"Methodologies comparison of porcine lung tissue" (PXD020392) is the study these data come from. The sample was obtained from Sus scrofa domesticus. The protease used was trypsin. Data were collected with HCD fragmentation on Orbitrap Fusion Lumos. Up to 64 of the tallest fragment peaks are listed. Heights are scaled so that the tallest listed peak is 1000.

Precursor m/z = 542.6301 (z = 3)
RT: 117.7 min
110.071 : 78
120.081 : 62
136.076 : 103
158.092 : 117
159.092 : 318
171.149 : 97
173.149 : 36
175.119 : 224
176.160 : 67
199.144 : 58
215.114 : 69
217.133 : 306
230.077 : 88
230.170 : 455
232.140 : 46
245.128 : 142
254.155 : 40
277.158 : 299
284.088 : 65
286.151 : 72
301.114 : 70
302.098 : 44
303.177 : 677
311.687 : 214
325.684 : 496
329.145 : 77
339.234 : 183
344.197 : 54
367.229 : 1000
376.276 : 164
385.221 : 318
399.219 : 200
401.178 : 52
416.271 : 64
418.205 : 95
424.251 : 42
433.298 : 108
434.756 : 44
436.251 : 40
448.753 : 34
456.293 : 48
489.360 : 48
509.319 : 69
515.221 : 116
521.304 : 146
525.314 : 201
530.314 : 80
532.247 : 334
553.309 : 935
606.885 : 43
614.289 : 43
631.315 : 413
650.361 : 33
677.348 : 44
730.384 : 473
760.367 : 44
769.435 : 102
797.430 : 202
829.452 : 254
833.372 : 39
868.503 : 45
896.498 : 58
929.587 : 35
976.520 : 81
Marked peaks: 175.119 (y(1) +R), 232.140 (y(2) +G), 303.177 (y(3) +A), 418.205 (y(4) +D), 532.247 (y(5) +N), 631.315 (y(6) +V), 730.384 (y(7) +V), 829.452 (y(8) +V), 976.520 (y(9) +F), 367.229 (b(1) +(+229.16)-H), 553.309 (b(2) +W), 277.158 (b(2)^2+), 650.361 (b(3) +P), 325.684 (b(3)^2+), 797.430 (b(4) +F), 399.219 (b(4)^2+), 896.498 (b(5) +V), 448.753 (b(5)^2+), 158.092 (y(1)-NH3), 215.114 (y(2)-NH3), 286.151 (y(3)-NH3), 401.178 (y(4)-NH3), 515.221 (y(5)-NH3), 614.289 (y(6)-NH3), 339.234 (a(1)), 525.314 (a(2)), 769.435 (a(4)), 868.503 (a(5)), 171.149 (int. VV-CO), 199.144 (int. VV), 217.133 (int. PF-CO), 230.077 (int. ND), 245.128 (int. PF), 301.114 (int. NDA), 329.145 (int. VND), 344.197 (int. PFV), 110.071 (imm. H), 120.081 (imm. F), 159.092 (imm. W), 230.170 (intact tag)
Sequence: (+229.16)-HWPFVVVNDAGR
Confidence in the match: very high
Calculated mass: 1624.8677 Da | Mass error: +0.5 ppm | Share of listed intensity explained: 82% | Backbone bonds with an ion: 11 of 11 | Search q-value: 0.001 | Observed mass: 1624.868 Da